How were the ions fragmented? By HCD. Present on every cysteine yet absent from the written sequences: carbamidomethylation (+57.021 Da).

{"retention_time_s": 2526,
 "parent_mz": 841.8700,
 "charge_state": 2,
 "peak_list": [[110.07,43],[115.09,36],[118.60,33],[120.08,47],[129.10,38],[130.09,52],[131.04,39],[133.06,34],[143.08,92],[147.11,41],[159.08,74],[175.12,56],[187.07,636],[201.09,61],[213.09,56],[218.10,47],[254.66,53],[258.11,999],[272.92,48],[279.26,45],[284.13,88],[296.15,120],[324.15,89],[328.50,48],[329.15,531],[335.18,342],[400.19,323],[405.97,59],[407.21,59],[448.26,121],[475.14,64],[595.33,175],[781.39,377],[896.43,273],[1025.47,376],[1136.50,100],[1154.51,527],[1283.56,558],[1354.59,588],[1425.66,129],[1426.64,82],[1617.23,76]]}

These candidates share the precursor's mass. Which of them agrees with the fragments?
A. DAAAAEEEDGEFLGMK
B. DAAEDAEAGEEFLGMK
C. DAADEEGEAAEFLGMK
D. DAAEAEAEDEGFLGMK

Answer A: DAAAAEEEDGEFLGMK. For the b and y ions, the match counts are 14 for A, 6 for B, 6 for C and 9 for D.

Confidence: confident
Assignments:
- int. AA-CO, 115.09
- imm. F, 120.08
- y1-H2O, 129.10
- y1-NH3, 130.09
- int. AA, 143.08
- y1, 147.11
- a2, 159.08
- b2, 187.07
- int. AE, 201.09
- b3, 258.11
- b4, 329.15
- y3, 335.18
- b5, 400.19
- y4, 448.26
- y5, 595.33
- y7, 781.39
- y8, 896.43
- y9, 1025.47
- y10-H2O, 1136.50
- y10, 1154.51
- y11, 1283.56
- y12, 1354.59